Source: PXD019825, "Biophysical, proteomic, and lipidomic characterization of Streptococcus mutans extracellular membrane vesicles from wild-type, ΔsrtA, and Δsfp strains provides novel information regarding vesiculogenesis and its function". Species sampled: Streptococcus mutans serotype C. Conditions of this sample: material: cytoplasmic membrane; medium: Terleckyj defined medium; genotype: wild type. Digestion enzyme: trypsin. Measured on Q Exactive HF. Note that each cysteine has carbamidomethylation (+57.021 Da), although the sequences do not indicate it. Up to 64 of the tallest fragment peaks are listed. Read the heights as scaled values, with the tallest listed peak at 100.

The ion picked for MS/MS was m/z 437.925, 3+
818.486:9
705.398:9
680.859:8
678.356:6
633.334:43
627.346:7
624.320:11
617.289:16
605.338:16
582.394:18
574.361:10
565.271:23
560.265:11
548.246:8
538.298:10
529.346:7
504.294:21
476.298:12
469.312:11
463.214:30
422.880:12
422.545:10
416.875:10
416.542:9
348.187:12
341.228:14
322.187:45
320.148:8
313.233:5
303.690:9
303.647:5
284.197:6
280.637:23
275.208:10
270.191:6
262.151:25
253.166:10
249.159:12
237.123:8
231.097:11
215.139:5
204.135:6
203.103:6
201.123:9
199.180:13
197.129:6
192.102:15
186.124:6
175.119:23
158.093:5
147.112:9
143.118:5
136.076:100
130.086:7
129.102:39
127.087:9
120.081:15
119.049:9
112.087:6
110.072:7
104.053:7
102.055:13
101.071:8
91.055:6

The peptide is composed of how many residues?
Number of residues: 14.

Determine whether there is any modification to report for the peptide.
Yes, specifically deamidation on N10.

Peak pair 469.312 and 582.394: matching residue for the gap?
The distance between the peaks is 113.082, which fits the residue mass of leucine or isoleucine (L/I), 113.084.

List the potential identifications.
GKIIGLLGPN(+0.98)GSGK (98%)

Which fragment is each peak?
y1 = 147.112, y2 = 204.135, y4 = 348.187, y5 = 463.214, y6 = 560.265, y6²⁺ = 280.637, y7 = 617.289, b2 = 186.124, b5 = 469.312, b6 = 582.394, y1-H2O = 129.102, y1-NH3 = 130.086

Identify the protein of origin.
ABC transporter ATP-binding protein (IGS65_002335, A0AAX1K3Q0), residues 33 to 46.